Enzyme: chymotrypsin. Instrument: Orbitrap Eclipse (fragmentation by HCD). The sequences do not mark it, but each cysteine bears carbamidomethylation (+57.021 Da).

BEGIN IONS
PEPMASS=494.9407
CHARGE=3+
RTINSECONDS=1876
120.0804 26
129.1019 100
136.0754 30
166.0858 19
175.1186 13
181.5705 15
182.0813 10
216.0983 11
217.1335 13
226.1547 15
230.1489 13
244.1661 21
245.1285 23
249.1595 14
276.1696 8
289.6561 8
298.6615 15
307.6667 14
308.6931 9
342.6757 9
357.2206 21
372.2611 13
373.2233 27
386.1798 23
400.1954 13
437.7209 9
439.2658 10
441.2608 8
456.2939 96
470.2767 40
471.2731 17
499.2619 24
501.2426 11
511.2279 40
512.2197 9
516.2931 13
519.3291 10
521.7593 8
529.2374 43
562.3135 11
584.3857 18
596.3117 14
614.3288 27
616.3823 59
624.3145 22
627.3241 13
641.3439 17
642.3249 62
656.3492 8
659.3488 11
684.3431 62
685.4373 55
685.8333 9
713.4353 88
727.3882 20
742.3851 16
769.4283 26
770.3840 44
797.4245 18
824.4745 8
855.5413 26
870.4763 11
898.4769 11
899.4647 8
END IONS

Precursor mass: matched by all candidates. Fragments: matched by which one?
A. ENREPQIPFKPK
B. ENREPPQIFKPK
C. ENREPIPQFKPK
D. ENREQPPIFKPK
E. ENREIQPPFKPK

Answer: E, ENREIQPPFKPK. The counts of b and y ions that match are 7 for A, 5 for B, 5 for C, 5 for D and 11 for E.

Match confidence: secure
Interpreted peaks:
- 120.08: imm(F)
- 129.10: y1-H2O
- 216.10: a2
- 226.15: y2-H2O
- 244.17: y2
- 308.69: y5++
- 357.22: y6++
- 372.26: y3
- 373.22: int(PFK)
- 400.20: b3
- 470.28: int(PPFK)
- 501.24: a4
- 511.23: b4-H2O
- 519.33: y4
- 529.24: b4
- 614.33: a5
- 616.38: y5
- 624.31: b5-H2O
- 642.32: b5
- 713.44: y6
- 742.39: a6
- 770.38: b6
- 824.47: y7-NH3